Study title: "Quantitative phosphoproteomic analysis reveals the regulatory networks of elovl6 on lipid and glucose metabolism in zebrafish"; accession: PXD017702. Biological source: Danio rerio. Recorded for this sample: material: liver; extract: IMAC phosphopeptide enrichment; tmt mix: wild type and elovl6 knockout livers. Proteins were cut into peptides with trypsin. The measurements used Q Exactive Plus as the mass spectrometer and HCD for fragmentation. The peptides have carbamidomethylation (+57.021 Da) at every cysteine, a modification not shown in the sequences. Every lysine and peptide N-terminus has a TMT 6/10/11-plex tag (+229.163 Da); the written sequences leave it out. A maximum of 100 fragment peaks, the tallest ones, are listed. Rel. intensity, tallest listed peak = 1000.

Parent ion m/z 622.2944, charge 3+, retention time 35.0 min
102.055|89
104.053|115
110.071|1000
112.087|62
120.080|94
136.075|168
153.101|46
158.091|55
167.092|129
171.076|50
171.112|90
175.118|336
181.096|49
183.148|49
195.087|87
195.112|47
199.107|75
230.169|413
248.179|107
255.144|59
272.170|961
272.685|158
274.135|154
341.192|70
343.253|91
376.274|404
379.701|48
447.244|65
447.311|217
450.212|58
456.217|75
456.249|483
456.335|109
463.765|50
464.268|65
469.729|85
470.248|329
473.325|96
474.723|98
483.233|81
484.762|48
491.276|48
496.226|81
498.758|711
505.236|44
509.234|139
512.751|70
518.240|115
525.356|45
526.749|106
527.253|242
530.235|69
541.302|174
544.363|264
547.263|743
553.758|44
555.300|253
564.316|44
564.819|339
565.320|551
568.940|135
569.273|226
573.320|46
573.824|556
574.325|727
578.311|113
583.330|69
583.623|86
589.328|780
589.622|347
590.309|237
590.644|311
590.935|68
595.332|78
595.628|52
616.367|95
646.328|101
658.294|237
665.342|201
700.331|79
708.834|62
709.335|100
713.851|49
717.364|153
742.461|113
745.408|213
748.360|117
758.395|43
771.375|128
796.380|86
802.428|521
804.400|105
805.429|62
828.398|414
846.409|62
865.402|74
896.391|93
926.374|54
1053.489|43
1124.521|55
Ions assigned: immonium E 102.055 | immonium M 104.053 | immonium H 110.071 | immonium R-NH3 112.087 | y1-NH3 158.091 | y1 175.118 | whole tag 230.169 | y2-NH3 255.144 | y2 272.170 | y3-H3PO4 341.192 | b1 343.253 | y4-H3PO4 456.217 | b2 456.335 | b6++ 470.248 | y9-H3PO4++ 483.233 | b7++ 498.758 | y5-H3PO4 527.253 | b8++ 555.300 | b3 616.367 | y6-H3PO4 658.294 | b11++ 713.851 | b4 745.408 | b12-H3PO4++ 748.360 | y7-H3PO4 771.375 | b5 802.428 | y8-H3PO4 828.398 | y8 926.374
What it could be:
1) LLCEGHGLMADS(+79.97)PR, near certain, 99%
Mods: phosphorylation on S12
Calculated monoisotopic mass: 1863.8575 Da
Bond coverage: 11 of 13
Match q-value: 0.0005
Species: Danio rerio
Measured neutral mass: 1863.861 Da